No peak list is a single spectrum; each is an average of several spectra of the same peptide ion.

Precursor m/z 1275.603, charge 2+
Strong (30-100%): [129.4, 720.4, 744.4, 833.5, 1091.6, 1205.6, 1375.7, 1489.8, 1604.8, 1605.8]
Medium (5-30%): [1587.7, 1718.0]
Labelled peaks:
  1091.6 y(9)
  1205.6 y(10)
  1375.7 y(12)
  1489.8 y(13)
  1604.8 y(14)
  1718.0 y(15)
  833.5 b(8)
  744.4 b(7)-H2O
  1587.7 y(14)-NH3 or b(15)
  1605.8 y(14) isotope
Likeliest peptide: SFVEALDAIDNGINQYDTDQPPK, fairly high, 90%
Modifications: none | Elemental formula: C111H168N28O41 | Matched intensity: 88% | Bond coverage: 6 of 22 | Residues the ladder does not order: S1-A8, G12-I13, Q15-K23

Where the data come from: Organism(s): Zea mays. Fragmentation technique: HCD. MS2 resolution: low (0.5 m/z tolerance).